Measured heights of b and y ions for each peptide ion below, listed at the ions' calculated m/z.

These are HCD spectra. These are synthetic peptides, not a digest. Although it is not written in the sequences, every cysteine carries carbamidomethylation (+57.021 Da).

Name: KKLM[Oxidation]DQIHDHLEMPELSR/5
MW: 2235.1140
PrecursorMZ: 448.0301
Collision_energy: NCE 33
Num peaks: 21
129.102 69 b(2) 2+
175.119 61 y(1)
188.121 2 y(3) 2+
257.197 3 b(2)
262.151 42 y(2)
301.169 15 y(5) 2+
370.281 2 b(3)
375.235 100 y(3)
421.549 5 b(10) 3+
459.243 6 b(11) 3+
502.257 18 b(12) 3+
504.278 21 y(4)
505.776 2 b(8) 2+
545.938 13 b(13) 3+
563.290 6 b(9) 2+
601.330 33 y(5)
631.819 17 b(10) 2+
688.361 5 b(11) 2+
752.882 8 b(12) 2+
818.403 3 b(13) 2+
1125.572 2 b(9)

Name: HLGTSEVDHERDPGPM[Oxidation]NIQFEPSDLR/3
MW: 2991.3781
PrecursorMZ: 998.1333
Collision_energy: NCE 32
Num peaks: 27
175.119 12 y(1)
251.150 72 b(2)
288.203 100 y(2)
308.172 4 b(3)
409.219 3 b(4)
496.246 2 y(8) 2+
496.251 2 b(5)
587.315 23 y(5)
625.294 4 b(6)
688.813 10 b(12) 2+
716.357 4 y(6)
724.362 3 b(7)
765.850 3 b(14) 2+
808.891 4 y(14) 2+
839.389 14 b(8)
863.426 6 y(7)
944.455 3 y(16) 2+
944.916 2 b(17) 2+
991.484 7 y(8)
1077.505 9 y(18) 2+
1104.568 4 y(9)
1184.553 3 y(20) 2+
1218.611 3 y(10)
1261.592 4 b(11)
1371.625 7 y(24) 2+
1376.619 8 b(12)
1616.774 8 y(14)

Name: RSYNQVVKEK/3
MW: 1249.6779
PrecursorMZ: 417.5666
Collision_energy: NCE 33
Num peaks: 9
147.113 79 y(1)
244.140 39 b(2)
276.155 28 y(2)
404.250 53 y(3)
407.204 100 b(3)
503.319 89 y(4)
521.247 88 b(4)
602.387 26 y(5)
649.305 52 b(5)

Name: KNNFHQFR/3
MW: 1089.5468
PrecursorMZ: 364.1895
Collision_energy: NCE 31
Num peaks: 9
175.119 100 y(1)
294.156 23 y(4) 2+
322.187 34 y(2)
367.690 9 y(5) 2+
424.712 8 y(6) 2+
450.246 65 y(3)
481.733 12 y(7) 2+
587.305 45 y(4)
734.373 16 y(5)

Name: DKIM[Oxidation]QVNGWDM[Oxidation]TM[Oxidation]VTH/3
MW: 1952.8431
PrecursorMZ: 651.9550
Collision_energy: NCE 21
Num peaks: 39
156.077 26 y(1)
244.129 12 b(2)
257.124 19 y(2)
302.642 5 y(5) 2+
316.657 7 b(5) 2+
356.193 20 y(3)
357.213 10 b(3)
366.191 7 b(6) 2+
376.159 20 y(6) 2+
423.213 7 b(7) 2+
433.673 53 y(7) 2+
451.724 19 b(8) 2+
503.228 24 y(4)
504.249 30 b(4)
526.712 28 y(8) 2+
544.763 21 b(9) 2+
555.223 32 y(9) 2+
602.277 22 b(10) 2+
604.276 43 y(5)
612.245 41 y(10) 2+
632.307 22 b(5)
661.779 15 y(11) 2+
675.794 13 b(11) 2+
725.808 12 y(12) 2+
726.318 14 b(12) 2+
731.376 43 b(6)
751.311 42 y(6)
799.836 5 b(13) 2+
845.419 29 b(7)
849.370 7 b(14) 2+
855.868 7 y(14) 2+
866.338 100 y(7)
899.894 3 b(15) 2+
902.440 31 b(8)
1052.418 8 y(8)
1088.519 10 b(9)
1109.439 16 y(9)
1203.546 6 b(10)
1223.482 4 y(10)

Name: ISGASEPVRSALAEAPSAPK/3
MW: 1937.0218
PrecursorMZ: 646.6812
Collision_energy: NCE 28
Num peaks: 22
147.113 8 y(1)
201.123 11 b(2)
244.166 50 y(2)
250.147 4 y(5) 2+
315.203 5 y(3)
402.235 4 y(4)
416.214 3 b(5)
492.759 10 b(10) 2+
499.287 33 y(5)
528.278 13 b(11) 2+
570.325 28 y(6)
584.820 4 b(12) 2+
599.333 5 y(12) 2+
697.394 100 y(14) 2+
699.367 28 y(7)
761.915 30 y(15) 2+
770.404 37 y(8)
805.431 36 y(16) 2+
869.460 28 y(18) 2+
883.488 19 y(9)
984.511 6 b(10)
1055.548 13 b(11)

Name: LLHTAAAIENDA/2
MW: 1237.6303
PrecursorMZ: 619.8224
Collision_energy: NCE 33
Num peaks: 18
205.082 30 y(2)
227.175 1 b(2)
319.125 13 y(3)
339.700 3 b(7) 2+
364.234 17 b(3)
396.242 3 b(8) 2+
448.167 4 y(4)
460.764 2 b(9) 2+
465.282 11 b(4)
536.319 14 b(5)
561.251 2 y(5)
575.299 4 b(11) 2+
607.356 35 b(6)
678.393 100 b(7)
791.477 31 b(8)
920.520 13 b(9)
1034.563 2 b(10)
1149.590 1 b(11)

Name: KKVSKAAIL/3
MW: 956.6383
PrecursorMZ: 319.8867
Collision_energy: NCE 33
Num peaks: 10
129.102 100 b(2) 2+
132.102 64 y(1)
257.197 8 b(2)
321.719 4 b(6) 2+
356.266 11 b(3)
357.237 8 b(7) 2+
443.298 17 b(4)
571.393 6 b(5)
642.430 6 b(6)
713.467 9 b(7)

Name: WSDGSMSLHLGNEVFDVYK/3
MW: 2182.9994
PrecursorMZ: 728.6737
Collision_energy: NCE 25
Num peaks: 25
147.113 4 y(1)
274.119 17 b(2)
310.176 8 y(2)
389.146 3 b(3)
409.245 6 y(3)
446.167 1 b(4)
501.211 3 b(9) 2+
524.271 3 y(4)
557.753 2 b(10) 2+
586.264 1 b(11) 2+
660.833 12 y(11) 2+
671.340 9 y(5)
760.891 21 y(13) 2+
770.408 6 y(6)
826.411 19 y(14) 2+
869.927 10 y(15) 2+
898.438 31 y(16) 2+
899.451 4 y(7)
955.951 100 y(17) 2+
999.467 88 y(18) 2+
1013.494 3 y(8)
1019.454 4 b(18) 2+
1070.515 18 y(9)
1183.599 10 y(10)
1320.658 5 y(11)

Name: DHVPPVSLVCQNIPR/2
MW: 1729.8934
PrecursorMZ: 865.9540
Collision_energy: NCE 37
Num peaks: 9
175.119 10 y(1)
253.093 100 b(2)
272.172 7 y(2)
352.162 26 b(3)
690.377 12 y(12) 2+
787.388 7 y(6)
1086.572 8 y(9)
1282.694 11 y(11)
1379.746 23 y(12)

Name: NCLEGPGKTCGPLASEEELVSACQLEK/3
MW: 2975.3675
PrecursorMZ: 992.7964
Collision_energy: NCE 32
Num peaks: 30
147.113 9 y(1)
275.081 87 b(2)
276.155 6 y(2)
388.165 45 b(3)
389.239 17 y(3)
517.208 19 b(4)
517.298 11 y(4)
574.229 5 b(5)
636.279 7 b(12) 2+
677.329 24 y(5)
692.821 9 b(13) 2+
728.340 6 b(14) 2+
748.366 33 y(6)
835.398 100 y(7)
856.398 5 b(8)
900.898 6 b(17) 2+
934.466 63 y(8)
957.446 11 b(9)
965.419 13 b(18) 2+
1047.550 31 y(9)
1174.498 8 b(11)
1176.593 24 y(10)
1202.080 8 y(22) 2+
1230.591 16 y(23) 2+
1295.112 7 y(24) 2+
1305.635 13 y(11)
1434.678 7 y(12)
1455.672 8 b(14)
1521.710 18 y(13)
1592.747 8 y(14)

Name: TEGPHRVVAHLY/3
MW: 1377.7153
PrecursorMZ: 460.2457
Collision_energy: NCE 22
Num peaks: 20
182.081 18 y(1)
231.098 20 b(2)
288.119 2 b(3)
295.165 7 y(2)
339.670 1 b(6) 2+
389.204 1 b(7) 2+
429.253 3 y(7) 2+
432.224 2 y(3)
438.738 1 b(8) 2+
474.257 1 b(9) 2+
497.783 2 y(8) 2+
503.261 2 y(4)
522.231 1 b(5)
542.786 23 b(10) 2+
546.309 8 y(9) 2+
574.820 100 y(10) 2+
602.330 3 y(5)
639.341 13 y(11) 2+
701.398 1 y(6)
947.506 2 b(9)